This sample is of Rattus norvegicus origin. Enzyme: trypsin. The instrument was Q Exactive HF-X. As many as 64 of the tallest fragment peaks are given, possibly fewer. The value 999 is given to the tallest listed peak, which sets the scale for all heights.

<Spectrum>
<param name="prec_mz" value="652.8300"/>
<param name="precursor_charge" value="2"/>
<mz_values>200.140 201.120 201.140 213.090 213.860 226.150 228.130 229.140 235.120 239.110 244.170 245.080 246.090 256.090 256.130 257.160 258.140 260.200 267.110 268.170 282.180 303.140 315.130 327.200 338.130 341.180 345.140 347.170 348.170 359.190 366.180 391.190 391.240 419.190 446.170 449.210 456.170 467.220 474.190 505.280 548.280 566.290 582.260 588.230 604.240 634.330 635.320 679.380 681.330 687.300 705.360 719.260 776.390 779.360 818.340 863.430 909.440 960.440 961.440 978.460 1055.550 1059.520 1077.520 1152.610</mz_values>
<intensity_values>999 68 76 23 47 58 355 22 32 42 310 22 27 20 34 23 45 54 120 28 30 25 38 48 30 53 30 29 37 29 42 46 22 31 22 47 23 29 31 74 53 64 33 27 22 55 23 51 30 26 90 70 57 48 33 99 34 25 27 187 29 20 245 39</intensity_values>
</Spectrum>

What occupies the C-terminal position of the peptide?
K, lysine.

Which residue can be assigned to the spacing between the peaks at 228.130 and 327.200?
The spacing of 99.070 matches valine (V), whose residue mass is 99.068.

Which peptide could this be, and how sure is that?
NIVDSAAENMIK - 99%

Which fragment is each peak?
200.140: a(2), 228.130: b(2), 246.090: NM internal, 260.200: y(2), 315.130: AEN internal, 327.200: b(3), 345.140: DSAA internal, 391.240: y(3), 446.170: AENM internal, 505.280: y(4), 634.330: y(5), 705.360: y(6), 776.390: y(7), 863.430: y(8), 960.440: y(9)-H2O, 961.440: y(9)-NH3, 978.460: y(9), 1059.520: y(10)-H2O, 1077.520: y(10)

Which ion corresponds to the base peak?
m/z 200.140 represents a(2), namely the first 2 residues (NI), charge 1+, minus CO.

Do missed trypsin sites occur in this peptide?
No missed sites.

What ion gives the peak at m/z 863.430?
What appears at m/z 863.430 is y(8), namely the last 8 residues (SAAENMIK), charge 1+.